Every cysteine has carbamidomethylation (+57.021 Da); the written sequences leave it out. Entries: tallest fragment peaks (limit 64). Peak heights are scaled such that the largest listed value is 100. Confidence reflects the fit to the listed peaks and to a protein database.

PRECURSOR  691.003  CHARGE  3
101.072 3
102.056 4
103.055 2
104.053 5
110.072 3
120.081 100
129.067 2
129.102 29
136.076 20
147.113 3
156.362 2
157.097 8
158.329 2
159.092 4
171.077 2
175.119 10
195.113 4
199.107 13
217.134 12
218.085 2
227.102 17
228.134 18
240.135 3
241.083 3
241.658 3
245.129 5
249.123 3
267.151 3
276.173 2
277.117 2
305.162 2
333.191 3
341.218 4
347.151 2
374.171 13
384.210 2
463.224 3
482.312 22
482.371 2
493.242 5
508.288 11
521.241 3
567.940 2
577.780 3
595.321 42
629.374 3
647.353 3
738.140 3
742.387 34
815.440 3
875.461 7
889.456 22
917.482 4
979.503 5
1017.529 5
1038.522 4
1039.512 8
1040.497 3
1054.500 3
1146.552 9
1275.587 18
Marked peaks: 175.119 -> y1, 508.288 -> y4, 595.321 -> y5, 742.387 -> y6, 889.456 -> y7, 1017.529 -> y8, 1146.552 -> y9, 1275.587 -> y10, 245.129 -> b2, 374.171 -> b3, 521.241 -> b4, 463.224 -> b7 2+, 1054.500 -> b8, 305.162 -> y2-NH3, 217.134 -> a2, 493.242 -> a4, 199.107 -> int. PE-CO, 227.102 -> int. PE, 249.123 -> int. EF-CO, 276.173 -> int. FK, 277.117 -> int. EF, 101.072 -> Q immonium, 102.056 -> E immonium, 120.081 -> F immonium
Top hit: FPEFFKEEQFFSSVFR
Confidence: 99%
Calculated mass: 2069.9887 Da
Share of listed intensity explained: 63%
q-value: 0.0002
Precursor neutral mass: 2069.987 Da

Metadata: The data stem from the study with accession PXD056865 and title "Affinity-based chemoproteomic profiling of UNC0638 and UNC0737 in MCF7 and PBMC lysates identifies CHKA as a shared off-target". The sample derives from Homo sapiens. Recorded for this sample: strain: MCF7; material: whole cell lysate; extract: affinity pull-down on immobilised UNC0965 (biotinylated UNC0638). Peptides were generated by digestion with trypsin. Measurements were performed with Q Exactive as the instrument. Fragment peaks have been charge-reduced to 1+ wherever their charge could be determined.